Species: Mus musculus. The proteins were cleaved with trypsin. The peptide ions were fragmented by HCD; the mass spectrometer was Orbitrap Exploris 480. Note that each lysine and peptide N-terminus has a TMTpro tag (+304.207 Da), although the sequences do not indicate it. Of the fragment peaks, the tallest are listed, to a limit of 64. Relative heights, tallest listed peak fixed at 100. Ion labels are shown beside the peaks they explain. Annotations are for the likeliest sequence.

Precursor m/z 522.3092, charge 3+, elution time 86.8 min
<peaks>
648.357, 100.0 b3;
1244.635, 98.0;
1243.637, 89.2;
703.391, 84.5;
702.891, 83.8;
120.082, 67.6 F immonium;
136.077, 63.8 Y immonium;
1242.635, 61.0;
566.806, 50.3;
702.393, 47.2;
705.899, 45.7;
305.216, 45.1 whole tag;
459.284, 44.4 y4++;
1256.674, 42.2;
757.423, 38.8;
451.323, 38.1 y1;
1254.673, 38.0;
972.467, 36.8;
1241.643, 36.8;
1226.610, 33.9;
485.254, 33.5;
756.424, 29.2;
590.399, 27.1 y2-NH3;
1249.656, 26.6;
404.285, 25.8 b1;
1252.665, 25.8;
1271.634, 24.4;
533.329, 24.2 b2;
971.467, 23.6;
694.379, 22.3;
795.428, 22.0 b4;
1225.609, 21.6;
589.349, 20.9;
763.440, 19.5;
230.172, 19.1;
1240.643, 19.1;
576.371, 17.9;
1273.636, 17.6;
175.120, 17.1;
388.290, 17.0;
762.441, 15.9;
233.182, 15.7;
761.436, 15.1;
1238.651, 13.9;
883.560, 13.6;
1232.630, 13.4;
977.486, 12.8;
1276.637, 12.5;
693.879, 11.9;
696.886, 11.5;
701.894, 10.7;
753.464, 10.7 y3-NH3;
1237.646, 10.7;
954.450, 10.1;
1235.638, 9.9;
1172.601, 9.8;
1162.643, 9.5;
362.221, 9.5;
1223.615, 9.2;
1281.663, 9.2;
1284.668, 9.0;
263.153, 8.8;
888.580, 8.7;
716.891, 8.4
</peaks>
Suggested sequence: VEDFYRK
Chance of being right: 95%
Chemical formula: C60[13C]14H115N13[15N]4O19; Error: +9.7 ppm; Matched intensity: 25%; Bonds covered: 5 of 6; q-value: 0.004